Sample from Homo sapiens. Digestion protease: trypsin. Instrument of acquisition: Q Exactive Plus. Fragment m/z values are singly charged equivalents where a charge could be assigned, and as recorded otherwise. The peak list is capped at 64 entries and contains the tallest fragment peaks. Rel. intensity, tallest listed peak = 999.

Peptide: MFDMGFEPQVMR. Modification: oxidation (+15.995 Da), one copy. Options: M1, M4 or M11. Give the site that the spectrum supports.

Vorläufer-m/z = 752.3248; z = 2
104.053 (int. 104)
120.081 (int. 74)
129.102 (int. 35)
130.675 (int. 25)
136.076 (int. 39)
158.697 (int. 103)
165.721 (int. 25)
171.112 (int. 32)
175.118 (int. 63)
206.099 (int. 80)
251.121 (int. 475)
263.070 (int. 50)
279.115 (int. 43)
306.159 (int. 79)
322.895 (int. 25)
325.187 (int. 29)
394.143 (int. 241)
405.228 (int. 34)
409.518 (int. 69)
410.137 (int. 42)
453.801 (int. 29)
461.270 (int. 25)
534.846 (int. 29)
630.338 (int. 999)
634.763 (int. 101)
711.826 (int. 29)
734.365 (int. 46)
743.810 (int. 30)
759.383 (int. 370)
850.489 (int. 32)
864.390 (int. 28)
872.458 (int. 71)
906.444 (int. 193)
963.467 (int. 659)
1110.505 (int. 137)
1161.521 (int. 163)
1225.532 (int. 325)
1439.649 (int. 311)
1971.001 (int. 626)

The signal assigned to b3 at 394.143, y9 at 1110.505 and y10 at 1225.532 is compatible with M4 and not with M1. Modification at M4 explains y5 at 630.338, y6 at 759.383 and y8 at 963.467; modification at M11 does not. The modification lies on M4, hence MFDM[Oxidation]GFEPQVMR.

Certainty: high, 99%
Ion assignments: 104.053 [Imm-M], 120.081 [Imm-F], 175.118 [y1], 251.121 [a2], 263.070 [DM[Oxidation] internal], 279.115 [b2], 306.159 [y2], 325.187 [PQV internal], 394.143 [b3], 405.228 [y3], 410.137 [FDM[Oxidation] internal], 630.338 [y5], 743.810 [precursor-NH3^2], 759.383 [y6], 906.444 [y7], 963.467 [y8], 1110.505 [y9], 1225.532 [y10]